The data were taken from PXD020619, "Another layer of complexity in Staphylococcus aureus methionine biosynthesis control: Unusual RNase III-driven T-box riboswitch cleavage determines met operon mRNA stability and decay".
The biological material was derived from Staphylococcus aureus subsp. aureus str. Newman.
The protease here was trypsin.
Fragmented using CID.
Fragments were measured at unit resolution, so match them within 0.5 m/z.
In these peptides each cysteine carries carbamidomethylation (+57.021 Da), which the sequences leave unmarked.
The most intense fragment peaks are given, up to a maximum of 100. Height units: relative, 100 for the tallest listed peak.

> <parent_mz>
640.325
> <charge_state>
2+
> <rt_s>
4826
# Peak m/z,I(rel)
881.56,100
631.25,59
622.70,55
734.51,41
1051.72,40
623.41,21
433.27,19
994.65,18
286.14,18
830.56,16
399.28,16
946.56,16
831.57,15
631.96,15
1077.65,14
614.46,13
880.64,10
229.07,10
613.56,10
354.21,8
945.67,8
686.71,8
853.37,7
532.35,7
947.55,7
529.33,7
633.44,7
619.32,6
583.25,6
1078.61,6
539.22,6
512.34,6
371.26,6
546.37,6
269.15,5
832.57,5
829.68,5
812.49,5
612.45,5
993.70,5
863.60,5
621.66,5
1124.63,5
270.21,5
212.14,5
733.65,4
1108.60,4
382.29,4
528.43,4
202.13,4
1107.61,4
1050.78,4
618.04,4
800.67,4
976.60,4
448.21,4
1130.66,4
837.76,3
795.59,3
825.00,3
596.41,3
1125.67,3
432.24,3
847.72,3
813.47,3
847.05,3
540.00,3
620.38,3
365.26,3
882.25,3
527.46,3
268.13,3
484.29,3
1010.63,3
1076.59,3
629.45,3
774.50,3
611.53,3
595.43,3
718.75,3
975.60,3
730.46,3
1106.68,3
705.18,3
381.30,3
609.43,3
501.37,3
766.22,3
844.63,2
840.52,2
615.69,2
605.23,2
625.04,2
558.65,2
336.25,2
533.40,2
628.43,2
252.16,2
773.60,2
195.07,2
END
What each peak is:
270.21: y2 +DK(+8.01)
433.27: y3 +Y
532.35: y4 +V
633.44: y5 +T
734.51: y6 +T
881.56: y7 +F
994.65: y8 +L
1051.72: y9 +G
229.07: b2 +NN
286.14: b3 +G
399.28: b4 +L
546.37: b5 +F
1010.63: b9
863.60: y7-H2O
976.60: y8-H2O
212.14: b2-NH3
268.13: b3-H2O
269.15: b3-NH3
381.30: b4-H2O
382.29: b4-NH3
529.33: b5-NH3
629.45: b6-H2O
730.46: b7-H2O
830.56: b8-NH3
1107.61: b10-H2O
1108.60: b10-NH3
371.26: a4
631.25: p-H2O^2
533.40: y4 isotope
Matches:
#1 NNGLFTTVYDK(+8.01) (0.99)
Theoretical neutral mass: 1278.6336 Da; Intensity explained: 51%; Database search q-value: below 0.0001